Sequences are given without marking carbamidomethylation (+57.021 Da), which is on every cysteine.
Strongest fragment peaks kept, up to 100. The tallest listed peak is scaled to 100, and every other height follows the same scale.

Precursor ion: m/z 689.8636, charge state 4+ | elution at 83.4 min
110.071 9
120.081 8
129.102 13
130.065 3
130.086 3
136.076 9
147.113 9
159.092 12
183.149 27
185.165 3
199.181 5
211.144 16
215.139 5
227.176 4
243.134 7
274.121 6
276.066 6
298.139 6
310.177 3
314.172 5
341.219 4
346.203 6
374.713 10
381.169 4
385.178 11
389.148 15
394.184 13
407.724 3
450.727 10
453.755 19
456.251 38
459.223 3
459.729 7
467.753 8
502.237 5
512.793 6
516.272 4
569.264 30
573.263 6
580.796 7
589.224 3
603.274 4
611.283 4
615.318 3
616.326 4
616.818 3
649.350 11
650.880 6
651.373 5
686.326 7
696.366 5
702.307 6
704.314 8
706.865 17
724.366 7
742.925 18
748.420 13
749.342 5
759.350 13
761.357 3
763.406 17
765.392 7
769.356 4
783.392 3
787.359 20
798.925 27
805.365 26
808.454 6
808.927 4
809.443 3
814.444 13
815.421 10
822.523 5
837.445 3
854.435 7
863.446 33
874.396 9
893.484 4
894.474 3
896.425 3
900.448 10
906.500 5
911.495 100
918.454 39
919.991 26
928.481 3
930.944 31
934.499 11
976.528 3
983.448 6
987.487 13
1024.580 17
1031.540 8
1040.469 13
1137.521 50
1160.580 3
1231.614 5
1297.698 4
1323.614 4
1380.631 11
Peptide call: KDGSASGTTLLEALDCILPPTRPTDK
Certainty: very likely
Mods: only the fixed ones
Elemental formula: C117H198N32O42S
Monoisotopic mass: 2755.4062 Da
Matched intensity: 57%
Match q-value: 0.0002
Source protein: Elongation factor 1-alpha 1 (Eef1a1, P10126)
Organism: Mus musculus
Residues whose order the peaks leave open: K1-A5, S6-G7, C16-I17, P20-D25
Peak annotations: {"y1": 147.11, "y7": 814.44, "y7++": 407.72, "y8": 911.50, "y8++": 456.25, "y9": 1024.58, "y9++": 512.79, "y11": 1297.70, "y11++": 649.35, "y12++": 706.87, "y13++": 763.41, "y14++": 798.93, "y15++": 863.45, "y16++": 919.99, "y17++": 976.53, "b5": 459.22, "b7": 603.27, "b9": 805.37, "b10": 918.45, "b10++": 459.73, "b11": 1031.54, "b11++": 516.27, "b12": 1160.58, "b12++": 580.80, "b13": 1231.61, "y1-H2O": 129.10, "y1-NH3": 130.09, "y8-H2O": 893.48, "y8-NH3": 894.47, "y15-H2O++": 854.44, "b9-H2O": 787.36, "b9-H2O++": 394.18, "b10-H2O": 900.45, "b10-H2O++": 450.73, "internal LP-CO": 183.15, "internal LL-CO": 199.18, "internal LP": 211.14, "internal TL": 215.14, "internal LL": 227.18, "internal LE": 243.13, "internal CI": 274.12, "internal DC": 276.07, "internal LEA": 314.17, "internal LDC": 389.15, "internal LDCI": 502.24}

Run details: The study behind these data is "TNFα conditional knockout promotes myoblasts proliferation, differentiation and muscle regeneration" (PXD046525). Biological source: Mus musculus. The study asks how loss of TNFα in muscle affects myoblast differentiation and which proteins in the TNFα pathway change. Primary myoblasts from floxed control and TNFα conditional knockout mice were differentiated for 2 days, and their nuclear and cytoplasmic proteins were profiled separately. Conditions of this sample: material: primary myoblasts; genotype: floxed control (Tnf flox); time: 2 days differentiation; extract: cytoplasmic protein fraction. Proteins were cut into peptides with trypsin. Instrument and fragmentation method: Orbitrap Exploris 480, HCD.